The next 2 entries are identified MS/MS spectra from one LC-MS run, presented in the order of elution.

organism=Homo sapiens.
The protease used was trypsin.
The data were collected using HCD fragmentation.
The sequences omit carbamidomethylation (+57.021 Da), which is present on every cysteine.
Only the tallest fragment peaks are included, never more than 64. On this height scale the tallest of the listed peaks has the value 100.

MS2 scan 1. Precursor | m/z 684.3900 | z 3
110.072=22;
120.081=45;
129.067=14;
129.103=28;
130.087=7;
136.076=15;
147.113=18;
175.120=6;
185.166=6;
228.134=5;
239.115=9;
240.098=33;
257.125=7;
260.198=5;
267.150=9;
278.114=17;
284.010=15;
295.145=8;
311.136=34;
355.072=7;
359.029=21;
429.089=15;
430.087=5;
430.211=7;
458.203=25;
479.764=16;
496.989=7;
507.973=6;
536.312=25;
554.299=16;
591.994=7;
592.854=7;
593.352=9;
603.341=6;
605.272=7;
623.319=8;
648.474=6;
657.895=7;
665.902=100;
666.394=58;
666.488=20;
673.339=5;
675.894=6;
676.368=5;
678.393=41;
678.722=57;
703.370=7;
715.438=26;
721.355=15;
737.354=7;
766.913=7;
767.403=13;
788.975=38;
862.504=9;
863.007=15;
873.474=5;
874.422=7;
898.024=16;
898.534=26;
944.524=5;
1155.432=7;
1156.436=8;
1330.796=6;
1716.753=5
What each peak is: y1 +K = 147.113, y2 +I = 260.198, y12 = 1330.796, y12++ = 665.902, y13++ +V = 715.438, y14++ +F = 788.975, y15++ +F = 862.504, y16++ +A = 898.024, b2 +QQ = 257.125, y1-H2O = 129.103, y1-NH3 = 130.087, b2-H2O = 239.115, b2-NH3 = 240.098, b3-NH3 = 311.136, b4-NH3 = 458.203, b5-NH3 = 605.272, b14-H2O++ = 766.913, b14-NH3++ = 767.403, b17-NH3++ = 944.524, precursor-H2O+++ = 678.393, precursor-NH3+++ = 678.722, internal FF-CO = 267.150, internal FF = 295.145, H immonium = 110.072, F immonium = 120.081, y15++ iso1 = 863.007
Candidate: QQAFFVPPSRAIAHQLIK
Assignment confidence: 90%
Mass error: +0.3 ppm
Bond coverage: 7 of 17
Measured neutral mass: 2050.148 Da
Order not fixed by the main ion series: P7-L16

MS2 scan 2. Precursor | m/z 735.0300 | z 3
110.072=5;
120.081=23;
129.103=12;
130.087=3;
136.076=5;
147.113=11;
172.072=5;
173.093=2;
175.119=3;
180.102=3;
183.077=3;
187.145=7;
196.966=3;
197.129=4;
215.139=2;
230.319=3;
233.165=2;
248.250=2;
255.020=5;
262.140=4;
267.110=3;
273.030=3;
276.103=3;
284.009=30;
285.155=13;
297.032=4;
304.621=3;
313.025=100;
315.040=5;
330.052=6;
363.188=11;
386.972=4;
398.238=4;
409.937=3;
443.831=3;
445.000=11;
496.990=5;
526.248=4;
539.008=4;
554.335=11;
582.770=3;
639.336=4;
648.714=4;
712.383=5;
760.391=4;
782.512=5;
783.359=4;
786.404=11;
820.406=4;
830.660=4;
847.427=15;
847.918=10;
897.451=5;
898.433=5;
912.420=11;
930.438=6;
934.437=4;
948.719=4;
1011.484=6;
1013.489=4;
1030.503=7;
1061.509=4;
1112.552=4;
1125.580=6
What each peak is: y1 +K = 147.113, y2 +D = 262.140, y3 +T = 363.188, y4 +Y = 526.248, y5 +L = 639.336, y6 +F = 786.404, b8 = 930.438, y1-H2O = 129.103, y1-NH3 = 130.087, b2-H2O = 183.077, b8-H2O = 912.420, b9-H2O = 1011.484, a2 = 173.093, F immonium = 120.081, Y immonium = 136.076
Candidate: EAEARPFEVLM(+15.99)QFLYTDK
Assignment confidence: 90%
Mass error: +0.7 ppm
Bond coverage: 7 of 17
Measured neutral mass: 2202.068 Da
Order not fixed by the main ion series: E1-E8, V9-Q12